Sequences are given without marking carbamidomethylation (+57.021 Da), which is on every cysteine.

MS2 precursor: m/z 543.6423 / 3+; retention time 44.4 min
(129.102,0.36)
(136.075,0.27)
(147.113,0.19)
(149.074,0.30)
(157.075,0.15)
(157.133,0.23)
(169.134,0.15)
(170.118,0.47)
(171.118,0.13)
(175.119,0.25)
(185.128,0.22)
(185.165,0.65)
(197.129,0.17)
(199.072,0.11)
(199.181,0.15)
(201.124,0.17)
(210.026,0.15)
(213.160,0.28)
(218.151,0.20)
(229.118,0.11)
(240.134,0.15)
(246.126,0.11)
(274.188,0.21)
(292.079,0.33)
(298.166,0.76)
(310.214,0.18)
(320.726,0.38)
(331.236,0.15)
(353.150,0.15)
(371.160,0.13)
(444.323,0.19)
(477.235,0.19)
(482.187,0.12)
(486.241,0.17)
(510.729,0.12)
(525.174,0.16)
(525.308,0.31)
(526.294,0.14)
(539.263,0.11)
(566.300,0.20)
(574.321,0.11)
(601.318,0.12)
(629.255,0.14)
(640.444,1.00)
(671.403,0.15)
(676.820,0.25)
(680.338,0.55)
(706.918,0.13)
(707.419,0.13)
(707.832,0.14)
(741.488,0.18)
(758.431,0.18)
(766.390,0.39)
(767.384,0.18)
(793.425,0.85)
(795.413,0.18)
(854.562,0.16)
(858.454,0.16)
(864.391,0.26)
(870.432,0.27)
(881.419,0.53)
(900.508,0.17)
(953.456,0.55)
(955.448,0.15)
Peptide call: ESATEEKLTPVLLAK - confident
Chemical formula: C72H125N17O25 | Calculated monoisotopic mass: 1627.9033 Da | Precursor error: +1.1 ppm | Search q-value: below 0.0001 | Species: Homo sapiens | Precursor neutral mass: 1627.905 Da
Ions assigned: y1 = 147.113; y2 = 218.151; y3 = 331.236; y4 = 444.323; y6 = 640.444; y6^2+ = 320.726; y7 = 741.488; y8 = 854.562; y12^2+ = 671.403; y13^2+ = 706.918; y1-H2O = 129.102; y2-NH3 = 201.124; b2-H2O = 199.072; b4-H2O = 371.160; b8-H2O = 870.432; b9-H2O^2+ = 486.241; internal PVL = 310.214; y13^2+ isotope = 707.419

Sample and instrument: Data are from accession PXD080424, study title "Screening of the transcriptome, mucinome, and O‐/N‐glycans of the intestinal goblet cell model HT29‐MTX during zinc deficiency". The sample derives from Homo sapiens. The digestion used trypsin. Spectra were acquired by HCD fragmentation; the instrument was Orbitrap Eclipse.